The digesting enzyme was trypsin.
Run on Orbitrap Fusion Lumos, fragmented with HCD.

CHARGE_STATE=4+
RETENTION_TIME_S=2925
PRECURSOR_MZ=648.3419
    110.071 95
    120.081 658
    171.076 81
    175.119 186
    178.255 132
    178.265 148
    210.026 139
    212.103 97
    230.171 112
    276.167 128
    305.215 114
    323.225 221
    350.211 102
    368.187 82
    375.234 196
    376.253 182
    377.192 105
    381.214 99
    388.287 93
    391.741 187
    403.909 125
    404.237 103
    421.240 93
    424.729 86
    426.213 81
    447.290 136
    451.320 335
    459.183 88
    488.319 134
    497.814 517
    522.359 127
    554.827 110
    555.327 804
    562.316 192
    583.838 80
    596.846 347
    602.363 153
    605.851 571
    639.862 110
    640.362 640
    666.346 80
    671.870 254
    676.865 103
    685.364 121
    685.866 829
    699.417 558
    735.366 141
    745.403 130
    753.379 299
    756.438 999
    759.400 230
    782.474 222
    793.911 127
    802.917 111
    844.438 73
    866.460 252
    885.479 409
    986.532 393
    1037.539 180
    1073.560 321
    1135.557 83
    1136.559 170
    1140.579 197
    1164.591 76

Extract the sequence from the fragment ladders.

At charge 4+, a precursor m/z of 648.3419 gives a neutral mass of 2589.338 Da.

y ions: C-terminus first, starting mass water plus a proton (19.018):
y1 175.119: +156.101 = R
y2 276.167: +101.048 = T
y3 375.234: +99.067 = V
y4 488.319: +113.085 = L/I
y5 602.363: +114.044 = N
y6 699.417: +97.054 = P
y7 756.438: +57.021 = G
y8 885.479: +129.041 = E
y9 986.532: +101.053 = T
y10 1073.560: +87.028 = S
Last y -> MH+ (whole peptide): 1516.79 = residues not identified by this step

b-ion series, N-terminus onward, starting at 1.007 (a proton):
b1 376.253: +375.246 = A with the terminal +304.21
b2 447.290: +71.037 = A
b3 562.316: +115.026 = D

Joining the ladders at b 562.316 and y 1073.560: 955.48 = residues not identified by this step

Reading, N- to C-terminus: (tmtpro)-AAD<955.48>STEGPNLVTR (unresolved stretches are given as masses). I and L are not distinguished.

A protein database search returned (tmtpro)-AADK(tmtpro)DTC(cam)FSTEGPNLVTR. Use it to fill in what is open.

K(tmtpro)DTC(cam)F weighs 955.476, for the gap of 955.48.
Peptide mass: 2589.335 Da (calculated).

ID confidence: secure, 99%
Identified fragments:
120.081 → F immonium
175.119 → y1
212.103 → internal-PN
276.167 → y2
305.215 → tag ion
350.211 → y6^2
375.234 → y3
376.253 → b1
447.290 → b2
488.319 → y4
497.814 → b4^2
555.327 → b5^2
562.316 → b3
596.846 → b6-18^2
602.363 → y5
605.851 → b6^2
676.865 → b7-18^2
685.866 → b7^2
699.417 → y6
756.438 → y7
759.400 → b8^2
793.911 → b9-18^2
802.917 → b9^2
844.438 → b10-18^2
885.479 → y8
986.532 → y9
1073.560 → y10